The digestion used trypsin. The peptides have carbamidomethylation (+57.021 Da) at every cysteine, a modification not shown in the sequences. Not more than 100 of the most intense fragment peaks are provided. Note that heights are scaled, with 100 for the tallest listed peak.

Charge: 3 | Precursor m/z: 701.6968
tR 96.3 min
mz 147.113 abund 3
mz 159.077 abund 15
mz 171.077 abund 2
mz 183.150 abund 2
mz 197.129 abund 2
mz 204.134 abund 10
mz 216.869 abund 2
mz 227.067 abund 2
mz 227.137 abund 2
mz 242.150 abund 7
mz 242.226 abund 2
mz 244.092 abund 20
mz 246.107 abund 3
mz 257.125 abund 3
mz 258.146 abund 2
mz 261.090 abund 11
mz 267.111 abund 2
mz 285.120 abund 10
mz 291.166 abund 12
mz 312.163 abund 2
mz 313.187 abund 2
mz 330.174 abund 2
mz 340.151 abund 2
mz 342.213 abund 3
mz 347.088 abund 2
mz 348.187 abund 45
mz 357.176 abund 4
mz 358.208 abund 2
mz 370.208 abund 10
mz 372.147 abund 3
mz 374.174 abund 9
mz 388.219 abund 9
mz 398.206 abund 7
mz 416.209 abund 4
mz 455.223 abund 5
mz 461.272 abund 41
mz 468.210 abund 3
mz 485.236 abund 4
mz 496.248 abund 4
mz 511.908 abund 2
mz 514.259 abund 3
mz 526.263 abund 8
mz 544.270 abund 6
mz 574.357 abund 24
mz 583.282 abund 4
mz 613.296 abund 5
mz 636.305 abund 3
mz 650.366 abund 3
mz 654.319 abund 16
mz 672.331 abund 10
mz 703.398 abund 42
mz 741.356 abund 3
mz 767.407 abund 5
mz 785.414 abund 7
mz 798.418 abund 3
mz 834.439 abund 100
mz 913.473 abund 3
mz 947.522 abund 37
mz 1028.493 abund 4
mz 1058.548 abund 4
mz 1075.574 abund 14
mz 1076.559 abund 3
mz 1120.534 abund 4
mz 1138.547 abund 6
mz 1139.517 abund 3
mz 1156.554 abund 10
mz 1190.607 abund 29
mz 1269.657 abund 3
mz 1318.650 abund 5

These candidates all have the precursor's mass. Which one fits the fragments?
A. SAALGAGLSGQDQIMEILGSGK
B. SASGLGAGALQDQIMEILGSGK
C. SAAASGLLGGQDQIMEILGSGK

B; SASGLGAGALQDQIMEILGSGK. Count the b and y ions that match: 18 for A, 22 for B and 18 for C.

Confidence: 99%
Annotation:
mz,ion
147.113,y1
204.134,y2
291.166,y3
348.187,y4
461.272,y5
574.357,y6
703.398,y7
834.439,y8
947.522,y9
1075.574,y10
1190.607,y11
1318.650,y12
159.077,b2
246.107,b3
416.209,b5
544.270,b7
672.331,b9
785.414,b10
913.473,b11
1028.493,b12
1156.554,b13
1269.657,b14
330.174,y4-H2O
1058.548,y10-NH3
285.120,b4-H2O
398.206,b5-H2O
455.223,b6-H2O
526.263,b7-H2O
583.282,b8-H2O
654.319,b9-H2O
767.407,b10-H2O
1138.547,b13-H2O
1139.517,b13-NH3
388.219,a5
242.150,LQ internal
244.092,QD internal
257.125,GAGA internal
258.146,SGL internal
261.090,ME internal
313.187,ALQ internal
357.176,LQD internal
370.208,GALQ internal
374.174,IME internal
485.236,LQDQ internal